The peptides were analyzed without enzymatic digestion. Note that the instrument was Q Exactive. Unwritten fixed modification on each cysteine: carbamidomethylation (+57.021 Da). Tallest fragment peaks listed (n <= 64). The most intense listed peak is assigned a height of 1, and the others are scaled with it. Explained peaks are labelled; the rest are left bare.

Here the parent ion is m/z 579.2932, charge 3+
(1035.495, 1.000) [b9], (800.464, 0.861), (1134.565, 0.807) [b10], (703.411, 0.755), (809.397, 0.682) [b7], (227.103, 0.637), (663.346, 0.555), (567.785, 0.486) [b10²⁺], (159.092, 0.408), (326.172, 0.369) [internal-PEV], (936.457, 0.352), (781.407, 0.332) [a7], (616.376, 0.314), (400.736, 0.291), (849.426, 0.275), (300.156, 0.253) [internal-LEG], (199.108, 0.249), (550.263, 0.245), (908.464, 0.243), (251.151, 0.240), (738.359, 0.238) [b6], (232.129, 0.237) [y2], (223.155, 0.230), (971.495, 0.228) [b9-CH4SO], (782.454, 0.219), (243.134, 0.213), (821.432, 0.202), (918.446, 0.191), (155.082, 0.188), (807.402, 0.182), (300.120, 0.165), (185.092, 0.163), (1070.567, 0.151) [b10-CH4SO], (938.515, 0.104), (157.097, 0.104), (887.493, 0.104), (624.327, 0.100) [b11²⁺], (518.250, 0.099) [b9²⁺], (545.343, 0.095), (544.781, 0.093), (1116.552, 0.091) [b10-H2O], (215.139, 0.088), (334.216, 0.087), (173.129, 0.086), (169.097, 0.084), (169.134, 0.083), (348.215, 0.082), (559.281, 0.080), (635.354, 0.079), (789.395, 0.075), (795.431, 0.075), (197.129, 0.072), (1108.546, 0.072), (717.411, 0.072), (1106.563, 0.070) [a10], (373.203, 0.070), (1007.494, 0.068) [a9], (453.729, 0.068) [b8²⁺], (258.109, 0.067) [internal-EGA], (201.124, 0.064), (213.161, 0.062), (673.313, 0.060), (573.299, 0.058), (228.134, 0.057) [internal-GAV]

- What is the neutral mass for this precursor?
  By the relation M = (m/z − 1.00728) × 3, M is 1734.858 Da.

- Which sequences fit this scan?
  GTIRYM(+15.99)APEVLEGAVN (secure, 99%)

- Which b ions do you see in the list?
  b6, b7, b8, b9, b10 and b11.

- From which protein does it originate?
  Bone morphogenetic protein receptor type-2 (Bmpr2, O35607, Mus musculus), residues 378 to 393.